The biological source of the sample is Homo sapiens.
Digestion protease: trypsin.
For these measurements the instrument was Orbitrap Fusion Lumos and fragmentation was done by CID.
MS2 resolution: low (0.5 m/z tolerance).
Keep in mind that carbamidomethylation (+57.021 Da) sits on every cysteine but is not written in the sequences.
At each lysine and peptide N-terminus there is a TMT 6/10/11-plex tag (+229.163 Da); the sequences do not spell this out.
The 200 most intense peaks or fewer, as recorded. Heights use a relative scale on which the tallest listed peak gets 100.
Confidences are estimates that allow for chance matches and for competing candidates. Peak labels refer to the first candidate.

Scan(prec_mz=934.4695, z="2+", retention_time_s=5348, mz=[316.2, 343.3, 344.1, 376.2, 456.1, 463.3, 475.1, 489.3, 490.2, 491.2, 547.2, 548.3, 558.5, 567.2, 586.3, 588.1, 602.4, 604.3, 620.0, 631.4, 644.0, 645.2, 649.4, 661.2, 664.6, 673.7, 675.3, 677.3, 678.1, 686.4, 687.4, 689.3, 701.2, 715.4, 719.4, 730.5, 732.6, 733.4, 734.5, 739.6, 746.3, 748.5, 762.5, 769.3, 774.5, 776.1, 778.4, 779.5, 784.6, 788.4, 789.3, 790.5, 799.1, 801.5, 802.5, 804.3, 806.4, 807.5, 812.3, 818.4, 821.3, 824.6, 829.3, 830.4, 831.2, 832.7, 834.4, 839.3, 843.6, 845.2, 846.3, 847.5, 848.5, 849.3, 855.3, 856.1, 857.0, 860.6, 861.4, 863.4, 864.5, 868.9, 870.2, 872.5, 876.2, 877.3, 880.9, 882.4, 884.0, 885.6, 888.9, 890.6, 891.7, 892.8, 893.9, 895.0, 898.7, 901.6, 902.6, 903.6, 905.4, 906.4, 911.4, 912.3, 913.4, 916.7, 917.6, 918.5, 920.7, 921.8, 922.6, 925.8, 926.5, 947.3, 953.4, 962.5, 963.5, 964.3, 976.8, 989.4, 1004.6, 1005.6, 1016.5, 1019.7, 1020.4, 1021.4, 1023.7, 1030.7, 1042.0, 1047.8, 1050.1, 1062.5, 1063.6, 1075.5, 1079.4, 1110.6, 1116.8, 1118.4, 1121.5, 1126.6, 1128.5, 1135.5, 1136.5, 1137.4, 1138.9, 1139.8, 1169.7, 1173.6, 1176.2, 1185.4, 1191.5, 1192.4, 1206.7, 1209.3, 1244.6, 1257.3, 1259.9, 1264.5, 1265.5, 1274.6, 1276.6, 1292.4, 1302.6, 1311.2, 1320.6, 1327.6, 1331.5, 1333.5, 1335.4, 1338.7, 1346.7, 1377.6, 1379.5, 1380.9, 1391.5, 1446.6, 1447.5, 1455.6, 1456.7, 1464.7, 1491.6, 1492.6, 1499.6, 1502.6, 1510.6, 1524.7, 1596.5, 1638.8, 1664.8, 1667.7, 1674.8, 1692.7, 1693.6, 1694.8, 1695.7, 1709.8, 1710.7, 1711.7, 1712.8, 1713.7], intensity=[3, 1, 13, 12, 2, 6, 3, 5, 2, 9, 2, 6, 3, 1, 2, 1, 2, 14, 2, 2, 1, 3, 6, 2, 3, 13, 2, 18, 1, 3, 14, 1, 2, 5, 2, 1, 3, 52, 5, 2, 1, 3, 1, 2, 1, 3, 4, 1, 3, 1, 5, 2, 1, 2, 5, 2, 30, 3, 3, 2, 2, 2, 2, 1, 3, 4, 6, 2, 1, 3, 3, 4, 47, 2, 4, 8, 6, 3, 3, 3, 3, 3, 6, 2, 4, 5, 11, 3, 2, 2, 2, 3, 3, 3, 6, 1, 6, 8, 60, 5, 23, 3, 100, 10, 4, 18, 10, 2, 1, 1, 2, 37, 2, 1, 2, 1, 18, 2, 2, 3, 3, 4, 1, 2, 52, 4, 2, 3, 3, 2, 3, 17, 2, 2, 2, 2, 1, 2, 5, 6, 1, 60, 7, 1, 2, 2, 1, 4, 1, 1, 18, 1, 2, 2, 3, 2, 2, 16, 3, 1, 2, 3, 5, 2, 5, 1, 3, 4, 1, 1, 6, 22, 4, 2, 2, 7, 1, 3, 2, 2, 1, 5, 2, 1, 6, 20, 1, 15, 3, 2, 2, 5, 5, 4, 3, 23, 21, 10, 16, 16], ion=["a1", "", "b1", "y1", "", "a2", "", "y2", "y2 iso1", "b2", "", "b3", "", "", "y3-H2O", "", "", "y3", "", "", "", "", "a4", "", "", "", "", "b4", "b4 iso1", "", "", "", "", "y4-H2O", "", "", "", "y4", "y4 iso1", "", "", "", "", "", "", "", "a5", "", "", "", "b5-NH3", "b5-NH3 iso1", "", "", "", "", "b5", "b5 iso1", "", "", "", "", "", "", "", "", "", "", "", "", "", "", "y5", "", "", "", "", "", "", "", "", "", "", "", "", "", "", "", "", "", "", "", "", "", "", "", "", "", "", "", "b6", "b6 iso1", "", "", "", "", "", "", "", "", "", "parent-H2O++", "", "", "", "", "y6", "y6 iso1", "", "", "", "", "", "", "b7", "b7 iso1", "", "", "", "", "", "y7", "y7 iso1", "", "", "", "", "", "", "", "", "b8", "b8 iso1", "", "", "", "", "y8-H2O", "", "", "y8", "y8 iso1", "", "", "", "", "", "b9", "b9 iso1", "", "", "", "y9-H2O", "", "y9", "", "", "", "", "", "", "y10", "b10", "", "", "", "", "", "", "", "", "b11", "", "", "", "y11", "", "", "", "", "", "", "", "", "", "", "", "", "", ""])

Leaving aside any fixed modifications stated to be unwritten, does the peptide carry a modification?
Yes. On the peptide: formylation on S10.

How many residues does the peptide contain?
It contains 12 residues.

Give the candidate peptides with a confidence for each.
NFGEEVDDES(+27.99)LK (confidence 90%)

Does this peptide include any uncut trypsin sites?
No site was missed.

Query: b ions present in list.
b1, b2, b3, b4, b5, b6, b7, b8, b9, b10 and b11.